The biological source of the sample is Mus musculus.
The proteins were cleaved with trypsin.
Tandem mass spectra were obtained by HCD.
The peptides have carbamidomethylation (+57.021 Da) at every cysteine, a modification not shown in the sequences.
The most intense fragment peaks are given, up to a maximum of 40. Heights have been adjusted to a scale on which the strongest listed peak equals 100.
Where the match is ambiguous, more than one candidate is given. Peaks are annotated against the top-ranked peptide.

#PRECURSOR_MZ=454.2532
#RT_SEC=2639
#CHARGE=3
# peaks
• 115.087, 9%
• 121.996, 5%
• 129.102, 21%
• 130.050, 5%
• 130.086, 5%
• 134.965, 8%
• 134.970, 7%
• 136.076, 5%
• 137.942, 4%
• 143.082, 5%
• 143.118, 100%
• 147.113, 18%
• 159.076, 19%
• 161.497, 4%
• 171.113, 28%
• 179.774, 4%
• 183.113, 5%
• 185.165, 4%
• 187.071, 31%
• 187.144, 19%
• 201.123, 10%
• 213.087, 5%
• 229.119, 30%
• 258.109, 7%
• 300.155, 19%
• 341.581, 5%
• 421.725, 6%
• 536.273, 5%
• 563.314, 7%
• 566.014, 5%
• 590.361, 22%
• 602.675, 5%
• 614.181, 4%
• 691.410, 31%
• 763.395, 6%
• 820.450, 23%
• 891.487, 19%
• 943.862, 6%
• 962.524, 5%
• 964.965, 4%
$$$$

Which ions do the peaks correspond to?
ion	m/z
y1	147.11
y5	590.36
y6	691.41
y7	820.45
y8	891.49
y9	962.52
b2	171.11
y1-H2O	129.10
y1-NH3	130.09
a2	143.12
AA-CO internal	115.09
AA internal	143.08
DA-CO internal	159.08
SL-H2O internal	183.11
DA internal	187.07
SL internal	201.12
ID internal	229.12
DAA internal	258.11
IDA internal	300.16

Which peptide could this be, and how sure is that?
1. AVIDAAETSSLRK, 0.99

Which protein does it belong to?
E3 ubiquitin/ISG15 ligase TRIM25 (Trim25, Q61510), residues 249 to 261.

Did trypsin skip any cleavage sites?
The number of missed sites is 1: after R12.

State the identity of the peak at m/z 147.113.
m/z 147.113 is assigned as y1, that is, the last residue (K), charge 1+.

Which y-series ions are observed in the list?
y1, y5, y6, y7, y8 and y9.